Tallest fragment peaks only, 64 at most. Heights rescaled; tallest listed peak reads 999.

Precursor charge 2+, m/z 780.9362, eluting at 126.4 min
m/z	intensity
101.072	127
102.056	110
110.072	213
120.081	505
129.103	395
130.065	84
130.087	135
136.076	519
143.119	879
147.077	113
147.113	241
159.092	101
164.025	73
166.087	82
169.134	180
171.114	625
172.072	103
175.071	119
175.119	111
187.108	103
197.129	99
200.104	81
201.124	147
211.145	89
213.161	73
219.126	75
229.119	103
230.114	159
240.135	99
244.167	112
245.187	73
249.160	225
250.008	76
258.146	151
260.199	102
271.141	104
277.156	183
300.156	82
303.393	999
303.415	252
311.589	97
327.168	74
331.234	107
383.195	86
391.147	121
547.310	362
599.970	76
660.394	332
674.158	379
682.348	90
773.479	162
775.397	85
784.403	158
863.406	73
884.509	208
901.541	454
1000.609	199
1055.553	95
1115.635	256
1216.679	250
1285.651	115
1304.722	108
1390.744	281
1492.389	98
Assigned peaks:
143.12 → a2
171.11 → b2
901.54 → y8
129.10 → y1-H2O
547.31 → y5
660.39 → y6
1390.74 → y13
1115.64 → y10
1216.68 → y11
147.11 → y1
884.51 → y8-NH3
1000.61 → y9
773.48 → y7
258.15 → b3
130.09 → y1-NH3
101.07 → imm(Q)
391.15 → SSTD internal
102.06 → imm(E)
331.23 → y3
260.20 → y2
240.14 → b3-H2O
327.17 → b4-H2O
Assignment: GISSTDVQLLSEALK (fairly confident, 90%)
Theoretical neutral mass: 1559.8407 Da
Error: +11.0 ppm
Explained intensity: 46%
Source protein: Mitochondrial proton/calcium exchanger protein (Letm1, P91927)
Species: Drosophila melanogaster
Precursor neutral mass: 1559.858 Da
Order taken from the database: G1-I2, S11-E12

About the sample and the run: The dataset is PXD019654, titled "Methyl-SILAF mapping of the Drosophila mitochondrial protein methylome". The sample analysed here came from Drosophila melanogaster. Digestion protease: trypsin. The data were collected using HCD fragmentation.